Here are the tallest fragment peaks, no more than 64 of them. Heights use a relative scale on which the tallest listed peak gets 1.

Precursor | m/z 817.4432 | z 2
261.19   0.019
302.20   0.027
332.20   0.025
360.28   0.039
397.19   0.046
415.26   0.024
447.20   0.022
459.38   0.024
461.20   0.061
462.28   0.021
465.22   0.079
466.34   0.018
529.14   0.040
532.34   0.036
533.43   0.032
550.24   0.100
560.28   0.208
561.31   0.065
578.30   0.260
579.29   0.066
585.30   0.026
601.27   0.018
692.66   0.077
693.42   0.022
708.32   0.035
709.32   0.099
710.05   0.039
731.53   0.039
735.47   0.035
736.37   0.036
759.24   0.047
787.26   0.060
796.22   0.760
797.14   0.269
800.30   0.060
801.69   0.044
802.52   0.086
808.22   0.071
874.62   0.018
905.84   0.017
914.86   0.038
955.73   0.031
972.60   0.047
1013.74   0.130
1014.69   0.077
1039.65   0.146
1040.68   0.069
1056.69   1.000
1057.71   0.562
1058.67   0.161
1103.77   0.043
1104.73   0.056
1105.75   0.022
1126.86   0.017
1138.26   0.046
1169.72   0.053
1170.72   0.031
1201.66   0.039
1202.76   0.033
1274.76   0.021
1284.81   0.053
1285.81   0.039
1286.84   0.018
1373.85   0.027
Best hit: YSVDIPLDK[+43.0058]TVVNK
Confidence: 85%
Not ruled out: -
Mods: carbamylation on K9
Calculated mass: 1632.8723 Da
Bonds covered: 7 of 13
Observed mass: 1632.872 Da
Residues the ladder does not order: Y1-V3, P6-D8, K9-T10, N13-K14
Matched peaks:
mz,ion
261.19,y2
360.28,y3
459.38,y4
731.53,y6
1056.69,y9
1169.72,y10
1284.81,y11
465.22,b4
578.30,b5
1274.76,b11
1373.85,b12
1039.65,y9-NH3
332.20,b3-H2O
447.20,b4-H2O
550.24,a5
560.28,b5-H2O or y5
466.34,b4 13C
579.29,b5 13C
1040.68,y9-NH3 13C
1057.71,y9 13C
1170.72,y10 13C
1285.81,y11 13C

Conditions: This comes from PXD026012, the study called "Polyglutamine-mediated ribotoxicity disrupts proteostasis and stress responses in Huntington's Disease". The study covers Homo sapiens and Mus musculus. The sample: method: CID, ion trap MS/MS peak list (MaxQuant). Digestion of the proteins employed trypsin. Expect fragment mass errors of up to 0.5 m/z.